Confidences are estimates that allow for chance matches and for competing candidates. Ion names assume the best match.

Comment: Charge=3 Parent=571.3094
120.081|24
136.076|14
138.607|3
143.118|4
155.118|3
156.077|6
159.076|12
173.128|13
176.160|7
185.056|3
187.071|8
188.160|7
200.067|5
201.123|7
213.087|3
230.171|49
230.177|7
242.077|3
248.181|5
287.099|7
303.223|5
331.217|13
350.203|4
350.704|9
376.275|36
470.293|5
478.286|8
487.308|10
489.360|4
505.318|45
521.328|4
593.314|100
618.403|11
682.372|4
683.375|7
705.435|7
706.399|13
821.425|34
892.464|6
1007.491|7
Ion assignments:
m/z 376.275: y1
m/z 505.318: y2
m/z 618.403: y3
m/z 705.435: y4
m/z 331.217: b1
m/z 478.286: b2
m/z 593.314: b3
m/z 706.399: b4
m/z 821.425: b5
m/z 892.464: b6
m/z 1007.491: b7
m/z 487.308: y2-H2O
m/z 303.223: a1
m/z 159.076: int DA-CO
m/z 173.128: int SL-CO
m/z 187.071: int DA
m/z 201.123: int SL
m/z 120.081: Imm-F
m/z 230.171: cleaved tag
Leading candidate: [TMT6plex]-TFDIDADSLEK[TMT6plex]
ID confidence: very strong, 99%
Precursor error: -1.1 ppm; Matched intensity: 78%; Species: Drosophila melanogaster; Order not fixed by the main ion series: none

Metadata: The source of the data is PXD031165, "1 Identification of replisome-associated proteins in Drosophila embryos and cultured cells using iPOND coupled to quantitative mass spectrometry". The specimen is from Drosophila melanogaster. Peptides were generated by digestion with trypsin. How were the ions fragmented? By HCD.